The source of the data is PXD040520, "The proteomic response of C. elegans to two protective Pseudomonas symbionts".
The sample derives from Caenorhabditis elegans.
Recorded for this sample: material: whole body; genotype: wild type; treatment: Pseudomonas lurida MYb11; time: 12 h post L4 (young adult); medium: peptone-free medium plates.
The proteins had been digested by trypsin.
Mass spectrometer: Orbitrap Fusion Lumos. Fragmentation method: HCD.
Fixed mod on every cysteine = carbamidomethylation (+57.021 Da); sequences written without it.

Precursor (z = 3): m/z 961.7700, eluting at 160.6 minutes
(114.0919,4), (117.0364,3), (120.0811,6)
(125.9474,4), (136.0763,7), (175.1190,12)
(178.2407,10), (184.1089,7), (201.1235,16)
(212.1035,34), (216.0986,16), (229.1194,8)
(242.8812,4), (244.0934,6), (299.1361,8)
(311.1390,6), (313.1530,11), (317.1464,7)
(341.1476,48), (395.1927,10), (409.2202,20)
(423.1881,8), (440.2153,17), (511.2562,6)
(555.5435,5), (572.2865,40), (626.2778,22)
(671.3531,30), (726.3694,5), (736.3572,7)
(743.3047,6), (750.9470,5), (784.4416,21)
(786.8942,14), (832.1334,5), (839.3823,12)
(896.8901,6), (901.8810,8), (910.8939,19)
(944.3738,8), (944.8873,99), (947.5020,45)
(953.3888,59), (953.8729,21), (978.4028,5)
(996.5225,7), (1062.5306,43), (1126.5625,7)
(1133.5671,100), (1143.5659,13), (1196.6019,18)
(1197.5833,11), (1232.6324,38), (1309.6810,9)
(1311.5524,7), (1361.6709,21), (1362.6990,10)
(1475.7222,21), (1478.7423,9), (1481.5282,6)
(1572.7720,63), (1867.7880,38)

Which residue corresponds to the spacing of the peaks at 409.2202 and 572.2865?
They sit 163.0663 apart, and that matches tyrosine (Y) (residue mass 163.0633).

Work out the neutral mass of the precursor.
2882.288 Da, obtained as 3 × (m/z − 1.00728).

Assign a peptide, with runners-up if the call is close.
TNTFSSSADEDGVPNEVADYLVYFSR, very strong

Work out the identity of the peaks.
120.0811 (Imm-F); 136.0763 (Imm-Y); 175.1190 (y(1)); 184.1089 (int(PN-CO)); 201.1235 (int(EV-CO)); 212.1035 (int(PN)); 216.0986 (b(2)); 229.1194 (int(EV)); 244.0934 (int(NE)); 299.1361 (b(3)-H2O); 311.1390 (int(YF)); 317.1464 (b(3)); 341.1476 (int(PNE)); 409.2202 (y(3)); 423.1881 (int(TFSS)); 440.2153 (int(VPNE)); 511.2562 (int(PNEVA)); 572.2865 (y(4)); 626.2778 (int(PNEVAD)); 671.3531 (y(5)); 784.4416 (y(6)); 786.8942 (y(13) 2+); 947.5020 (y(7)); 1062.5306 (y(8)); 1133.5671 (y(9)); 1232.6324 (y(10)); 1361.6709 (y(11)); 1475.7222 (y(12)); 1572.7720 (y(13))